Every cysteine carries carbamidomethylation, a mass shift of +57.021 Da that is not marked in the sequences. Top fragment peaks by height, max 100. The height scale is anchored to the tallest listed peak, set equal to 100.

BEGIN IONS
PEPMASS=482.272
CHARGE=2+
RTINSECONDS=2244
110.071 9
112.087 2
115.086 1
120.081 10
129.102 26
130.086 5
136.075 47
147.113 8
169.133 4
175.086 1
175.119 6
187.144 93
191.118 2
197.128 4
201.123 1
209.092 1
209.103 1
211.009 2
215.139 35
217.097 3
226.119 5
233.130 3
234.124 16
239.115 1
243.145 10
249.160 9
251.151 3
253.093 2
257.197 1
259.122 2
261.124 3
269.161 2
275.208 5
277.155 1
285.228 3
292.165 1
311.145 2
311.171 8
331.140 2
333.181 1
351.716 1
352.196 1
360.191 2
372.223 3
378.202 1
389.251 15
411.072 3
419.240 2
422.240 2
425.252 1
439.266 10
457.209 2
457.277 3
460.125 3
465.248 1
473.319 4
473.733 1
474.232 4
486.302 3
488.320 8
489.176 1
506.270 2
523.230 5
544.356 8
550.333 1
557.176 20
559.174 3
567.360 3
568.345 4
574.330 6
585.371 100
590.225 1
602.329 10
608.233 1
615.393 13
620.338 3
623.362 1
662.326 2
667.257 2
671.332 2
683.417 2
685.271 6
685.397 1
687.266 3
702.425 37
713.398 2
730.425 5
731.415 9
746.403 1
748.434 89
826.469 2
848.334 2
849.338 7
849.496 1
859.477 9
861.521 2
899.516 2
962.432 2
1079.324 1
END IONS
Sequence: NFSAAAVRK, probability 90%
Mods: none | Bond coverage: 6 of 8 | Measured neutral mass: 962.529 Da | Order not fixed by the main ion series: A6-R8
Fragment annotation: R-NH3 immonium 112.087 | F immonium 120.081 | y1-H2O+ 129.102 | y1-NH3+ 130.086 | y1+ 147.113 | a2+ 234.124 | b3-H2O+ 331.140 | y7++ 351.716 | y8++ 425.252 | y4+ 473.319 | y5+ 544.356 | y6+ 615.393 | y7-NH3+ 685.397 | y7+ 702.425 | y8+ 849.496

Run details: Cleavage enzyme: trypsin. MS instrument: Orbitrap Exploris 480.